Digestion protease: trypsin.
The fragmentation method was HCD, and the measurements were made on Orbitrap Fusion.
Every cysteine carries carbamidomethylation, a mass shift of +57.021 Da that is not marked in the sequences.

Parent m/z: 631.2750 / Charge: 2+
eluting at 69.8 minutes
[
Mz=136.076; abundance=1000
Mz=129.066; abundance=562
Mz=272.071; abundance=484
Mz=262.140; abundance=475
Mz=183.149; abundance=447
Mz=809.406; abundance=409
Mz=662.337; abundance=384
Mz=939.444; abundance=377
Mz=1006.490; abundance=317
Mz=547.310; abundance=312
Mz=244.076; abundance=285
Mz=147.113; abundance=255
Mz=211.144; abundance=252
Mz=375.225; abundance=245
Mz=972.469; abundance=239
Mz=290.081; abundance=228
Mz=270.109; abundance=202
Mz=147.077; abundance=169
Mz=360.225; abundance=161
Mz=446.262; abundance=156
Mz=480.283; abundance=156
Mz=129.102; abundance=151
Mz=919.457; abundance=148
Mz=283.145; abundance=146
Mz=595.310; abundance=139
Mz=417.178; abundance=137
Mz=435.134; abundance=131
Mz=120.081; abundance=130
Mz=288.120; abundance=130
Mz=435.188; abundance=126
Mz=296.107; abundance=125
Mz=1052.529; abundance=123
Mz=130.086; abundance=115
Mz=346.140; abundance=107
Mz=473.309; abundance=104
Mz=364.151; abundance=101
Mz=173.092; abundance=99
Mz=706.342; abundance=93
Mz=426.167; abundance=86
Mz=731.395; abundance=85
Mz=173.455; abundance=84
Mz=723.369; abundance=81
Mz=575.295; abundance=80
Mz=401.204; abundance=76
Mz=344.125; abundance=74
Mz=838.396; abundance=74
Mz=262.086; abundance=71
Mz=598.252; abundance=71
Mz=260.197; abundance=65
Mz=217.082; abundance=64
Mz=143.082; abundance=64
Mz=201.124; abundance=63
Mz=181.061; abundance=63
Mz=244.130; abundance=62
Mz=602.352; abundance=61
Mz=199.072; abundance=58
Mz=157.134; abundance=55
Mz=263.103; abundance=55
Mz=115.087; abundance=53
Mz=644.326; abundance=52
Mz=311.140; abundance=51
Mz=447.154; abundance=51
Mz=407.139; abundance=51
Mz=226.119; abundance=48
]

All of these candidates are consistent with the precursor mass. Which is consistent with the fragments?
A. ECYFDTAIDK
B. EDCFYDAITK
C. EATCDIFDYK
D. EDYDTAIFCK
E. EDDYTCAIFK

A
b and y ion matches: 9 for A, 2 for B, 1 for C, 1 for D and 1 for E.

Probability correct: 0.99
Identified fragments:
136.076	imm(Y)
272.071	b2-H2O
262.140	y2
809.406	y7
662.337	y6
547.310	y5
147.113	y1
375.225	y3
972.469	y8
290.081	b2
270.109	internal-DTA-H2O
446.262	y4
129.102	y1-H2O
283.145	internal-YF-CO
435.134	b3-H2O
120.081	imm(F)
288.120	internal-DTA
435.188	internal-FDTA
130.086	y1-NH3
346.140	internal-FDT-H2O
364.151	internal-FDT
173.092	internal-TA
426.167	internal-YFD
401.204	internal-DTAI
262.086	a2
217.082	internal-DT
244.130	y2-H2O
199.072	internal-DT-H2O
263.103	internal-FD
644.326	y6-H2O
311.140	internal-YF